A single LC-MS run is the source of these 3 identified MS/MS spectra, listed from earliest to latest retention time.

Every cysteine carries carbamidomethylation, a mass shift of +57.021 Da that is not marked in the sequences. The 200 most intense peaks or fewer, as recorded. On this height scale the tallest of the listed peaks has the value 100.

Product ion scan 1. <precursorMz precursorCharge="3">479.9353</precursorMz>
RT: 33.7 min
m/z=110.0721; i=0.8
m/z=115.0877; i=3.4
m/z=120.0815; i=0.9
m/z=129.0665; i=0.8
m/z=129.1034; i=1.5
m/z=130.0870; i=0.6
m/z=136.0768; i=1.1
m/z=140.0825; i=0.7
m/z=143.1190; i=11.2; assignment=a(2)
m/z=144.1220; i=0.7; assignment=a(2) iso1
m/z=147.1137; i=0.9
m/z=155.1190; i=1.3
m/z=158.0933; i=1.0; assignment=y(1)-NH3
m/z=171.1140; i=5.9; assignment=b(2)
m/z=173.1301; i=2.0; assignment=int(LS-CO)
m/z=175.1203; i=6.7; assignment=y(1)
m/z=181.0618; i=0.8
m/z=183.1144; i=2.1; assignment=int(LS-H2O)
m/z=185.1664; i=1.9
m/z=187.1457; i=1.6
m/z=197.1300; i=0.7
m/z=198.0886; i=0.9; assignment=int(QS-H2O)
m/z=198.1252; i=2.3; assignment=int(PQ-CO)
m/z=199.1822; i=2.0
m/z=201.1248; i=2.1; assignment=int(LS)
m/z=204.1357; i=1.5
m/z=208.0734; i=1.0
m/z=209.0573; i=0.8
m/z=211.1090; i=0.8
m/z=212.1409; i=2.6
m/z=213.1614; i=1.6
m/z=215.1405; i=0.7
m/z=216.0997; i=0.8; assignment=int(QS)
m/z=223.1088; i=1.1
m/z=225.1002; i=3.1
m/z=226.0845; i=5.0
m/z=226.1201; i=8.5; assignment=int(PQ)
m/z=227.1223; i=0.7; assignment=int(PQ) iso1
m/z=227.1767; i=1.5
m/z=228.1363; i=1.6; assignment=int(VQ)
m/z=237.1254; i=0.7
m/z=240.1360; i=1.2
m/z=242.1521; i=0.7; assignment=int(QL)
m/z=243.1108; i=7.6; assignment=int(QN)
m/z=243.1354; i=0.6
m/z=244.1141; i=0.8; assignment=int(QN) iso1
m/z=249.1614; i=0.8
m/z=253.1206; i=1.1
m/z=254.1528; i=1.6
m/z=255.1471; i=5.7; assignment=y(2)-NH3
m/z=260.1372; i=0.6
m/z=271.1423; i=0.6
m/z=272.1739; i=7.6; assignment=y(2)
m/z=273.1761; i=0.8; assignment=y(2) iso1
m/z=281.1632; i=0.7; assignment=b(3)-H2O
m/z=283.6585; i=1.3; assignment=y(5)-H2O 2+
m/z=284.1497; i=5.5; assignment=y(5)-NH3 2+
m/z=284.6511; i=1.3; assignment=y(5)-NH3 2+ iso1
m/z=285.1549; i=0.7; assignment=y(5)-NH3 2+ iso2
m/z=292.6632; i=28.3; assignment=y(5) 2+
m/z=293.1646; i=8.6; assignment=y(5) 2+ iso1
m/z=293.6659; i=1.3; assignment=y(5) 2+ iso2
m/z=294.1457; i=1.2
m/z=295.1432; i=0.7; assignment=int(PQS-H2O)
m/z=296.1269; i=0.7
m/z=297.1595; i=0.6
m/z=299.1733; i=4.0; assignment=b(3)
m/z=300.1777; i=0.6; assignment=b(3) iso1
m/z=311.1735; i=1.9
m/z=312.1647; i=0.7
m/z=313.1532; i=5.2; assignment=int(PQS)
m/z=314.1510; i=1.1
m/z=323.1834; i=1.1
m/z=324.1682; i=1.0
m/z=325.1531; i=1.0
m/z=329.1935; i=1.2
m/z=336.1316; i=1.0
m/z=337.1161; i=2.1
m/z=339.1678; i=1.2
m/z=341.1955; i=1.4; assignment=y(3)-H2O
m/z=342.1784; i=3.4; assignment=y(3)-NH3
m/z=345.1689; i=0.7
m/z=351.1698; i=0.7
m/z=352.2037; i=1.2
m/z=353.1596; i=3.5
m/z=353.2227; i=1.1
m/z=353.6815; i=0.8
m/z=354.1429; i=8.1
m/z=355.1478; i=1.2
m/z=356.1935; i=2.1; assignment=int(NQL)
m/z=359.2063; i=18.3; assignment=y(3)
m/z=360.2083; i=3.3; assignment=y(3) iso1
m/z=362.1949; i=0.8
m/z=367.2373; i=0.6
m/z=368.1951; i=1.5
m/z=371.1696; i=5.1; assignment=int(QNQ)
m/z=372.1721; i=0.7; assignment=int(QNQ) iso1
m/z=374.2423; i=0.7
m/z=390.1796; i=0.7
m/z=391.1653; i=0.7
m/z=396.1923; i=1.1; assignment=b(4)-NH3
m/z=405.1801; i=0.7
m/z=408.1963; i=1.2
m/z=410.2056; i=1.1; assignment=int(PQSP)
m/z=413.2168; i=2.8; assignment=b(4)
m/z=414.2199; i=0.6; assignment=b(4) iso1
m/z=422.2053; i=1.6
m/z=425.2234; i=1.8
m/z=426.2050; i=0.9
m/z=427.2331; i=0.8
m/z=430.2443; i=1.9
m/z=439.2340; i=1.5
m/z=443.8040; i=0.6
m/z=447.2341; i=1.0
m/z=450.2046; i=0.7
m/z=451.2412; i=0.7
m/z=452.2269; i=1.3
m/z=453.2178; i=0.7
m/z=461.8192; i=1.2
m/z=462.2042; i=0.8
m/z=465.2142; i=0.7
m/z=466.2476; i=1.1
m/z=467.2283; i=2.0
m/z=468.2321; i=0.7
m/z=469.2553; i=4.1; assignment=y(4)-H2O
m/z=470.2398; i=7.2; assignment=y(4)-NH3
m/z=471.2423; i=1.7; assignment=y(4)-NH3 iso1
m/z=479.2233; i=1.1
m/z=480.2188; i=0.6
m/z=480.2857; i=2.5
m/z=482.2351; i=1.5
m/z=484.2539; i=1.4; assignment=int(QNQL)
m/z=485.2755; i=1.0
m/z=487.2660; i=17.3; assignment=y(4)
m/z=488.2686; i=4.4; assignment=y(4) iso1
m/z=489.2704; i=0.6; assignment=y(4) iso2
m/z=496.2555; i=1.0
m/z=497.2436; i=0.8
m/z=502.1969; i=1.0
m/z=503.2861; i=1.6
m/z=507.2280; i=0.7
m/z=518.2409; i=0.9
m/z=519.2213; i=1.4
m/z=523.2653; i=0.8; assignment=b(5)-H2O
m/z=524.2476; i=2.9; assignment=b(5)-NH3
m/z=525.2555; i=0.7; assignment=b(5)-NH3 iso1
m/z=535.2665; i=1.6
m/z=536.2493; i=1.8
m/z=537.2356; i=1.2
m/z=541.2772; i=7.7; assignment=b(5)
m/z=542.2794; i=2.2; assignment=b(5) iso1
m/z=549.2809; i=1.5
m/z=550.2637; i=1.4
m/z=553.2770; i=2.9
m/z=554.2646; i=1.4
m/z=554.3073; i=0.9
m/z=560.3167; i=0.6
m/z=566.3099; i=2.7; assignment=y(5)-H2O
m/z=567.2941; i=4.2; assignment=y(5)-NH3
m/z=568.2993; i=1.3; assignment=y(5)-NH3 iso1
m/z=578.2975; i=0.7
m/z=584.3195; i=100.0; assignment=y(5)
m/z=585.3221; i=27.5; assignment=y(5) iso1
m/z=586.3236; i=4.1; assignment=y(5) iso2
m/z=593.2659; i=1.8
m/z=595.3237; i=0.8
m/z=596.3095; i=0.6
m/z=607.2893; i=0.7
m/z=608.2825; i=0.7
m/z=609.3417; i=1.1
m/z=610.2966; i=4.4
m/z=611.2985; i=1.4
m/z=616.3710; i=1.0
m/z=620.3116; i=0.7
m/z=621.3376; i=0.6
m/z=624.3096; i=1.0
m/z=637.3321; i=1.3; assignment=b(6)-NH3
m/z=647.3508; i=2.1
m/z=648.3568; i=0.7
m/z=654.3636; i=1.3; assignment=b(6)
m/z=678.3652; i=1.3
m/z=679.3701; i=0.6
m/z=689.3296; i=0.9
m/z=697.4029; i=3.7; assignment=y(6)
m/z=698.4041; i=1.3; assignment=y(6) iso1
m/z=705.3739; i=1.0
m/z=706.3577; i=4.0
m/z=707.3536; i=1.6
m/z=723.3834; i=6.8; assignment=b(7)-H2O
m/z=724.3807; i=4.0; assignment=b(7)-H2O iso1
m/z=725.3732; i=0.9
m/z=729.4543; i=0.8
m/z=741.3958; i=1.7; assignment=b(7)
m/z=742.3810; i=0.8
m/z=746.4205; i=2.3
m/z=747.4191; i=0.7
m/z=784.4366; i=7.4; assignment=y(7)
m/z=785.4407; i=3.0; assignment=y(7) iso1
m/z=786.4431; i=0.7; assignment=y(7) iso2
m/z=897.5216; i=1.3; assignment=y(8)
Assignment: AVQNQLSIPQSPR (confidence 99%)
Modifications: none
Formula: C61H104N20O20
Mass error: +7.3 ppm
Order not fixed by the main ion series: A1-V2

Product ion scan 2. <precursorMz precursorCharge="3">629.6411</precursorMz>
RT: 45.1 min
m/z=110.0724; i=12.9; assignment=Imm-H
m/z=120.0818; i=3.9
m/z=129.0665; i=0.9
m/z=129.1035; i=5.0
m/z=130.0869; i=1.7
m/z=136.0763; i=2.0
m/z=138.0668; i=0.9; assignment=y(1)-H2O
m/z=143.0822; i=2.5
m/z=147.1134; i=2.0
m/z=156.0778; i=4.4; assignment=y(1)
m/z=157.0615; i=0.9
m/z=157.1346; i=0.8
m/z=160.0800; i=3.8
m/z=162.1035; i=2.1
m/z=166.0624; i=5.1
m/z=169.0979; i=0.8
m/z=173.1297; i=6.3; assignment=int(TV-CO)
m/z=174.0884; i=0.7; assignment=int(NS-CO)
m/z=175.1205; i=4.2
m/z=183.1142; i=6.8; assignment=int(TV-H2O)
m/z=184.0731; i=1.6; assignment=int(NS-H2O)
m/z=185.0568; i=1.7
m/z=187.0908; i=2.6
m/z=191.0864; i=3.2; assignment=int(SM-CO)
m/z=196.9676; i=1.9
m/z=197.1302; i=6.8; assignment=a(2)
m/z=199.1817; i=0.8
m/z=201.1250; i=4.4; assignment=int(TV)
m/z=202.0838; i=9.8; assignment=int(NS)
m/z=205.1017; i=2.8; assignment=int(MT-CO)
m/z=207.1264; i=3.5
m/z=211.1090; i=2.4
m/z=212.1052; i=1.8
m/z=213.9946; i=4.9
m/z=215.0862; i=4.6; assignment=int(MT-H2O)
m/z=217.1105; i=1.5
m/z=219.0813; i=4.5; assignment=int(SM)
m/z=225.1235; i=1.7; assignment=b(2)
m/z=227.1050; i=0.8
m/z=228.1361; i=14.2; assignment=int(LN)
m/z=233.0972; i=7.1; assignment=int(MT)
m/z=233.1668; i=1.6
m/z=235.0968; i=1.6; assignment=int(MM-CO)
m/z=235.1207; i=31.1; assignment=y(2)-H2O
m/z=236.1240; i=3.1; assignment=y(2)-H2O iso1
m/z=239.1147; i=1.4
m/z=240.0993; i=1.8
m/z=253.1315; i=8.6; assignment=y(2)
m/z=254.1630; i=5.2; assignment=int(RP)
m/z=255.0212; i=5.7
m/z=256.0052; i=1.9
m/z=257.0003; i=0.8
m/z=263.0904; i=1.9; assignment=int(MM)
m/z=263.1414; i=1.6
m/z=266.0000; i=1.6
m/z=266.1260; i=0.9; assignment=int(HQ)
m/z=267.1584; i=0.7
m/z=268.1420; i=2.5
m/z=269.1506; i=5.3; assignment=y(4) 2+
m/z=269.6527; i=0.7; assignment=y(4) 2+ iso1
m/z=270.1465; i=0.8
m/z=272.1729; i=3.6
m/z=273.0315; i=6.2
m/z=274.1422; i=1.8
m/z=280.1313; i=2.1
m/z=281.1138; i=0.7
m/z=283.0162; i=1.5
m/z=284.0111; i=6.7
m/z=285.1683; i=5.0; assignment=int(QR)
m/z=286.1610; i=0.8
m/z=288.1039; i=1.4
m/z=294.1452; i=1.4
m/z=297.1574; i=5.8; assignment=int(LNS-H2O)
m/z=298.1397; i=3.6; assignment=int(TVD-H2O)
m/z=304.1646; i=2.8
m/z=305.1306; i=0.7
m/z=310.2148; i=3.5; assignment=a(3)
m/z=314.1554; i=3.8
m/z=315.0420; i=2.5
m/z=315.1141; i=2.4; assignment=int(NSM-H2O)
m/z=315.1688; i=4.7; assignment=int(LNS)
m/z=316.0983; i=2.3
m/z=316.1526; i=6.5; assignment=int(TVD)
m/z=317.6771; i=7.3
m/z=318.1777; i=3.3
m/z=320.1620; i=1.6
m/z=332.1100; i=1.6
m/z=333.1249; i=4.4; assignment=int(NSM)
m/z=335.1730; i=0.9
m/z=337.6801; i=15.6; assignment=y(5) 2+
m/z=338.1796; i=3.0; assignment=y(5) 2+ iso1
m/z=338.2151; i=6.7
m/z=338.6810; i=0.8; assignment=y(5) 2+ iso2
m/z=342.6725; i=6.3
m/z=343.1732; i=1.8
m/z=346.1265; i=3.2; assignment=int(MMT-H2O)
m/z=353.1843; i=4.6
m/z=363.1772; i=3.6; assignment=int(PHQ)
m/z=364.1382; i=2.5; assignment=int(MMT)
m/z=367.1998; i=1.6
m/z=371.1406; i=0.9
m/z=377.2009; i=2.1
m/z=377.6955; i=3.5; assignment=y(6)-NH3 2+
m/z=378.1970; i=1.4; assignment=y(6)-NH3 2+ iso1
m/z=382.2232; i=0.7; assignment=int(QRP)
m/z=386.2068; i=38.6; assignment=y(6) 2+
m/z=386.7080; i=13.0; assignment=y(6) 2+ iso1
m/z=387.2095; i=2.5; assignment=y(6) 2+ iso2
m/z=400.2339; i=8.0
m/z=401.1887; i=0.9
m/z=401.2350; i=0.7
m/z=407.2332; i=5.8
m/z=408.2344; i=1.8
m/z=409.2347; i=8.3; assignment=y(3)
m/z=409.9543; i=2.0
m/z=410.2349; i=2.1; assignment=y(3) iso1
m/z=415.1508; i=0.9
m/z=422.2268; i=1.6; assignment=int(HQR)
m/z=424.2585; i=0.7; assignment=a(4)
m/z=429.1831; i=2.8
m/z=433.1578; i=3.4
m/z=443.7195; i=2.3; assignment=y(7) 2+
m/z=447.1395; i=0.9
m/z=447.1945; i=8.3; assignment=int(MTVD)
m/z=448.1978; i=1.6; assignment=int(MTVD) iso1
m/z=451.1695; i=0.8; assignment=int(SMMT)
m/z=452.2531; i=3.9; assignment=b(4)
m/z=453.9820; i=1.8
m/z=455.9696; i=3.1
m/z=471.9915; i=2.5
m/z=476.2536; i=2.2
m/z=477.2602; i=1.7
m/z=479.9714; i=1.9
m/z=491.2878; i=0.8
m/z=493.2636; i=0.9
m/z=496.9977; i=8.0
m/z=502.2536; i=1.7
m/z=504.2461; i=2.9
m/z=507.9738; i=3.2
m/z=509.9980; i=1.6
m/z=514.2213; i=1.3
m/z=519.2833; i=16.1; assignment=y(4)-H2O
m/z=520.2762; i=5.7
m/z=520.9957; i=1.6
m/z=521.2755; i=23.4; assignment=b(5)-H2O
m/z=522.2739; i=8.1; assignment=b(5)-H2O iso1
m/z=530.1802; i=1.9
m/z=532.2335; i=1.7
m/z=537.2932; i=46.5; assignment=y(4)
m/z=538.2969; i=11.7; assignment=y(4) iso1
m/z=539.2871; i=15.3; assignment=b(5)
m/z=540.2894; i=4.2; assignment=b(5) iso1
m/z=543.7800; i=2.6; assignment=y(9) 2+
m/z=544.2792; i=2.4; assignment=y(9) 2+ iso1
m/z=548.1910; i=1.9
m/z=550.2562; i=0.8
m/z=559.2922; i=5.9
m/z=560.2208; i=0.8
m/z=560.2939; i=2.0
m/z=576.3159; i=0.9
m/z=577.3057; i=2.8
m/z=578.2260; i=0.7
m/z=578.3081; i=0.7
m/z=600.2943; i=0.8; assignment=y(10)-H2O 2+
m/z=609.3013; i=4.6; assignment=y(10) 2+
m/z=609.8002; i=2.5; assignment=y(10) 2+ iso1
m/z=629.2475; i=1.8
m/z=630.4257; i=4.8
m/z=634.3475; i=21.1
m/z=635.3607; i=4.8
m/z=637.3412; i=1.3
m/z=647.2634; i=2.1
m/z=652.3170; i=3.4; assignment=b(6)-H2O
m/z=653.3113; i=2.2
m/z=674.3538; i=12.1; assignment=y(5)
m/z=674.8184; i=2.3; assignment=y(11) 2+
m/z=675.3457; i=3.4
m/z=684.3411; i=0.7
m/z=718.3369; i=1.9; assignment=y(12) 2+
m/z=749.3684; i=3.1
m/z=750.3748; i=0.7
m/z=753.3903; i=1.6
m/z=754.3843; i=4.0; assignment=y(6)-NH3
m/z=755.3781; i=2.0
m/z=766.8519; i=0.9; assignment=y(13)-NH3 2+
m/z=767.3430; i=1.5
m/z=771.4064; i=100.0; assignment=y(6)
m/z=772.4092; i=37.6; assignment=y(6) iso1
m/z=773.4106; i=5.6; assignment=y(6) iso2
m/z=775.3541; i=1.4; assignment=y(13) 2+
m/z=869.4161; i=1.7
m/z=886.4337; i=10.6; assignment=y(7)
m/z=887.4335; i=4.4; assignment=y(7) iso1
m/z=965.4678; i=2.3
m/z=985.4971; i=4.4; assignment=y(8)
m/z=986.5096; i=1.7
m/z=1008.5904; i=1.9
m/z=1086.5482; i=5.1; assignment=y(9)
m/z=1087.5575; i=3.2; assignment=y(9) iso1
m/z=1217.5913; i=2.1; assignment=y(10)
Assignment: [Gln->pyro-Glu]-QLLNSMMTVDPHQRPH (confidence 99%)
Modifications: cyclisation to pyroglutamate on the N-terminus
Formula: C80H127N25O24S2
Mass error: +4.6 ppm
Order not fixed by the main ion series: Q1-L2

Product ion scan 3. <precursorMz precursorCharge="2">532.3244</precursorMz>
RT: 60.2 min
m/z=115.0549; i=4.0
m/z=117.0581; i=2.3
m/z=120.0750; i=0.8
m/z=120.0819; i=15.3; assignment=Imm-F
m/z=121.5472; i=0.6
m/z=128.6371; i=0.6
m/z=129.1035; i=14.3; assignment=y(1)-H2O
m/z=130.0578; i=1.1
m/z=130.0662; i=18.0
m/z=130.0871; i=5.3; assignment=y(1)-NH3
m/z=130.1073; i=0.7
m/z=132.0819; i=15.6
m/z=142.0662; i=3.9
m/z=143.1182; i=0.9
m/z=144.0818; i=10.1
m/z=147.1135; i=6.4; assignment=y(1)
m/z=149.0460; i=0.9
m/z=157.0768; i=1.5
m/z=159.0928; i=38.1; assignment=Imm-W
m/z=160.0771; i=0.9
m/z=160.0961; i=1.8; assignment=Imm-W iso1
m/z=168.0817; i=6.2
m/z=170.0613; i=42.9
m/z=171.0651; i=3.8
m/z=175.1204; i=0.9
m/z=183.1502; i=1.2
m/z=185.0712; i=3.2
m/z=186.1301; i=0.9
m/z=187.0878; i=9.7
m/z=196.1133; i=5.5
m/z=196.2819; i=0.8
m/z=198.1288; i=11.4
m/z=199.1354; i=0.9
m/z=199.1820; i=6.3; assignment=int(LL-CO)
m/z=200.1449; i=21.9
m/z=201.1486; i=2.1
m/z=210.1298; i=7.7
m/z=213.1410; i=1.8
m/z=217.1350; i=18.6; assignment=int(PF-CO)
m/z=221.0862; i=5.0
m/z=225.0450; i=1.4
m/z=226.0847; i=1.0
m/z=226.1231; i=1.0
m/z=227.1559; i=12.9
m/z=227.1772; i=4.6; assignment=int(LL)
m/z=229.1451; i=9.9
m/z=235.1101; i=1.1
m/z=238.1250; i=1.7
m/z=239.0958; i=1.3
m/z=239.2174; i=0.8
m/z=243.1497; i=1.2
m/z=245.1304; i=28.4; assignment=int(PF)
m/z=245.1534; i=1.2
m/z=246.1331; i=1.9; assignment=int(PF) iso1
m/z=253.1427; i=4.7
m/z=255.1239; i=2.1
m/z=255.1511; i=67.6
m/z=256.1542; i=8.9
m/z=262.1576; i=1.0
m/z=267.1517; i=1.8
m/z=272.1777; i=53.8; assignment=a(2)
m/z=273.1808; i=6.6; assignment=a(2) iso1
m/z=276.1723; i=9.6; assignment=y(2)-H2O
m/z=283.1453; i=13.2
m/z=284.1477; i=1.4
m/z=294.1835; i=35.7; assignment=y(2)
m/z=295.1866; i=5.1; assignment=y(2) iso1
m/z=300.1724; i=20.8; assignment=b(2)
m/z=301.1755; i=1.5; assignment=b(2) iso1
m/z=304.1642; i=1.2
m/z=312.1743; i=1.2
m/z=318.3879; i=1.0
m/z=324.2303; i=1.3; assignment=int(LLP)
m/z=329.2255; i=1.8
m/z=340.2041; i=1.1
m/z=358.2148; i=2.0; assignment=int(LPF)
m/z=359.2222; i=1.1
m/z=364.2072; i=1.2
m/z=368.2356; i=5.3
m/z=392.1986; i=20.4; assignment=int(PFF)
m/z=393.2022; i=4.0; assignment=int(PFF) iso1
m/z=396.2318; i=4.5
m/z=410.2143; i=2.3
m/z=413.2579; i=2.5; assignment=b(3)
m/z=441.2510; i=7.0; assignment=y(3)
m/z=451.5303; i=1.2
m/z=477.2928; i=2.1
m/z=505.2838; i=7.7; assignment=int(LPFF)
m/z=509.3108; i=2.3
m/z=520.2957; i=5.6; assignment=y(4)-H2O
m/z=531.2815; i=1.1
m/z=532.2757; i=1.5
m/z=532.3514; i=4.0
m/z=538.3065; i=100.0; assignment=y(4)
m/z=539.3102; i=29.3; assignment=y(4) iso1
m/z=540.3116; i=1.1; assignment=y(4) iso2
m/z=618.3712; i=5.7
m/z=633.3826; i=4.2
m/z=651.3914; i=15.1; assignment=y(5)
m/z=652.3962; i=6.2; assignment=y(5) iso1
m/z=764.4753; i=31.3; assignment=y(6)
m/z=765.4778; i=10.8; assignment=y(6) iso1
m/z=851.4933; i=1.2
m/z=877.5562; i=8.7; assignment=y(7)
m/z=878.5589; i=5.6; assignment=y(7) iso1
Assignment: WLLLPFFK (confidence 99%)
Modifications: none
Formula: C58H82N10O9
Mass error: +7.2 ppm
Order not fixed by the main ion series: none

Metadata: This sample is of Homo sapiens origin. Peptides were fragmented with HCD.